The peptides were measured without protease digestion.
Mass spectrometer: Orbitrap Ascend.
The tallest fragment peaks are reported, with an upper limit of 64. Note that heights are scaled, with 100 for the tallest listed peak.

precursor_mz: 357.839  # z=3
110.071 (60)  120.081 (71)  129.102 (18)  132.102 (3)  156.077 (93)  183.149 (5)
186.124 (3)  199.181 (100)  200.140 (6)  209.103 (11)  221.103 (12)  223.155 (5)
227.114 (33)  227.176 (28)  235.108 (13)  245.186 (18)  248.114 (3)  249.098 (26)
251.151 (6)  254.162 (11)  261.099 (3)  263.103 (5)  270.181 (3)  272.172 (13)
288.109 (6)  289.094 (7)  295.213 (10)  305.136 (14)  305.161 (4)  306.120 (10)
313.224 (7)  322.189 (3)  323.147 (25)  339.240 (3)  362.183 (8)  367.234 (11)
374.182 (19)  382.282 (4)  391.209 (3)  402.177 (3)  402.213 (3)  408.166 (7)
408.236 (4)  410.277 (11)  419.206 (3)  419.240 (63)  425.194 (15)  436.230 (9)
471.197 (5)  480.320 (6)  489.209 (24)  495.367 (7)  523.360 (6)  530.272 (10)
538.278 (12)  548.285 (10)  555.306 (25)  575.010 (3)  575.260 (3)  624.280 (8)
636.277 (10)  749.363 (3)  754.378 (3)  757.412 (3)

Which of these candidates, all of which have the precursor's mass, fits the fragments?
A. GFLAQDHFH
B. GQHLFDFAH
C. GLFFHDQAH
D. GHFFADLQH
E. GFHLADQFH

The answer is GQHLFDFAH, option B. Matches among the b and y ions: 1 for A, 8 for B, 2 for C, 1 for D and 1 for E.

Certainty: 0.99
Assignments: 110.07 [imm. H] | 120.08 [imm. F] | 156.08 [y1] | 209.10 [y2-H2O] | 223.16 [int HL-CO] | 227.11 [y2] | 235.11 [int FD-CO] | 251.15 [int HL] | 263.10 [int FD] | 305.14 [b3-H2O] | 306.12 [b3-NH3] | 323.15 [b3] | 374.18 [y3] | 408.24 [a4] | 419.21 [b4-NH3] | 436.23 [b4] | 471.20 [y4-H2O] | 489.21 [y4] | 636.28 [y5] | 749.36 [y6]
Probable second peptide in the scan: AKLPIEPRF [z=3] - 200.14 [b2] | 313.22 [b3] | 322.19 [y2] | 410.28 [b4] | 419.24 [y3] | 523.36 [b5] | 548.29 [y4]